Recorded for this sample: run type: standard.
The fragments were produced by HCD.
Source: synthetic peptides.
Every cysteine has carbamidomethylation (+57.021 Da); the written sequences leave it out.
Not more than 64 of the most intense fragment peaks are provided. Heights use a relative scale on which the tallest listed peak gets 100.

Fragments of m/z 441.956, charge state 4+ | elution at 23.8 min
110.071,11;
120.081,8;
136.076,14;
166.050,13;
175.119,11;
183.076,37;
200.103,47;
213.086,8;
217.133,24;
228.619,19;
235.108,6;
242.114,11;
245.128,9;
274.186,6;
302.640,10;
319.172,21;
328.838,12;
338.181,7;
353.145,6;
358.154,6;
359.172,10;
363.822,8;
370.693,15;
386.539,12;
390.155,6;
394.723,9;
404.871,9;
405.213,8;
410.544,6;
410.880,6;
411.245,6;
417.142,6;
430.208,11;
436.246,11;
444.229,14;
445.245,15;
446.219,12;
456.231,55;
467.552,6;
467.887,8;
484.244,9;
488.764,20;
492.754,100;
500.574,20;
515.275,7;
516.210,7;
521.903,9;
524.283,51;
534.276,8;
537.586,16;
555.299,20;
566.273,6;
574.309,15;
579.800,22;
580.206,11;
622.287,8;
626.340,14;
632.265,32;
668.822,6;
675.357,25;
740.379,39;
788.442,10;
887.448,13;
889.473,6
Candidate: AQYGTEMPFNAVHGSR, 99%
Formula: C76H113N23O24S; Monoisotopic mass: 1763.8050 Da; Explained intensity: 55%; Neutral mass: 1763.795 Da
Ions assigned:
- y1, 175.119
- y3, 319.172
- y4, 456.231
- y4^2, 228.619
- y5, 555.299
- y6, 626.340
- y7, 740.379
- y7^2, 370.693
- y8, 887.448
- y8^2, 444.229
- y9^2, 492.754
- y9^3, 328.838
- b2, 200.103
- y9-NH3^2, 484.244
- b2-NH3, 183.076
- b6-H2O, 632.265
- internal PF-CO, 217.133
- internal PF, 245.128
- internal PFN, 359.172
- internal PFNA, 430.208
- imm(H), 110.071
- imm(F), 120.081
- imm(Y), 136.076